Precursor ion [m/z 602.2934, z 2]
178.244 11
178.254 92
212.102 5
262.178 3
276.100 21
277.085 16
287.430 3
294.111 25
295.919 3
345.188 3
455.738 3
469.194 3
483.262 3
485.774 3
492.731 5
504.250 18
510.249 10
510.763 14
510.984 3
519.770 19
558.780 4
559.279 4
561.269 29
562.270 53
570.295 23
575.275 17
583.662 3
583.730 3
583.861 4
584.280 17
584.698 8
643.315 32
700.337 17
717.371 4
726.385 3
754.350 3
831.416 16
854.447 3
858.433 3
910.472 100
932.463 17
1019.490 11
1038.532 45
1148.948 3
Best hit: SPSTNRGPIQM[+15.9949]
Posterior probability: 99%
Also possible: none in contention
Error: +0.7 ppm | Explained intensity: 63% | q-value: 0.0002 | Organism: Homo sapiens | Measured neutral mass: 1202.572 Da | Order not fixed by the main ion series: P8-I9
Fragment ions:
b9	910.472
b10	1038.532
b6	643.315
y5	561.269
y2	294.111
precursor-CH4SO^2	570.295
y2-H2O	276.100
b10^2	519.770
y4	504.250
b7	700.337
y8	932.463
y2-NH3	277.085
y7	831.416
b10-H2O^2	510.763
y9	1019.490
y9^2	510.249
y6	717.371
y10^2 isotope	559.279
y10^2	558.780
b9^2	455.738

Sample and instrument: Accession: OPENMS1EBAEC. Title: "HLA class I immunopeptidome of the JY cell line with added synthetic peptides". The sample under study is from Homo sapiens. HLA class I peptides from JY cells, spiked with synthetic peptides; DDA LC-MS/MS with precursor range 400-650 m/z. Recorded for this sample: strain: JY cell line. Digestion protocol: none (no protease). Method used for fragmentation: CID.